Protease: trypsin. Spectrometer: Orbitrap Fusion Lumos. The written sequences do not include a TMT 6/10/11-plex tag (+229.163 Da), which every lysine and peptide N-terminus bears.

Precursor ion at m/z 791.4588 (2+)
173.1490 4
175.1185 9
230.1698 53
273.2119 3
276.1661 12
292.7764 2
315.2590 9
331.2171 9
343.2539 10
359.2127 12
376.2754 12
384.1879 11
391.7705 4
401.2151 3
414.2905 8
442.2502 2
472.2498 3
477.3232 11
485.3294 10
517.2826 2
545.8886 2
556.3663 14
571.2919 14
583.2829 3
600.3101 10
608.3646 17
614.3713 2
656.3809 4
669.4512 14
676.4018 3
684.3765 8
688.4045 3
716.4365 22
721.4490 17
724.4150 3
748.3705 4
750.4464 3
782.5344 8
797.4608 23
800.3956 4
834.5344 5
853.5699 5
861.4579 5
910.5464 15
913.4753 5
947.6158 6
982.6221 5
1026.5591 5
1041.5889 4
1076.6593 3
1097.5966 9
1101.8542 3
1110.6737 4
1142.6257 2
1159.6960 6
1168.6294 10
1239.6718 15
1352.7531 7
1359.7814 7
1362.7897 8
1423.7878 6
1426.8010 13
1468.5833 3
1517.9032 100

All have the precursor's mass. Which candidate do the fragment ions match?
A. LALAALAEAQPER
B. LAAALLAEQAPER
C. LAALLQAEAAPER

B fits best.

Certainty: 99%
Explained peaks: [(175.1185, "y1"), (230.1698, "intact tag"), (315.2590, "a1"), (343.2539, "b1"), (384.1879, "y3-NH3"), (401.2151, "y3"), (414.2905, "b2"), (472.2498, "y4"), (485.3294, "b3"), (556.3663, "b4"), (583.2829, "y5-NH3"), (600.3101, "y5"), (669.4512, "b5"), (782.5344, "b6"), (800.3956, "y7"), (853.5699, "b7"), (913.4753, "y8"), (982.6221, "b8"), (1026.5591, "y9"), (1097.5966, "y10"), (1110.6737, "b9"), (1168.6294, "y11"), (1239.6718, "y12")]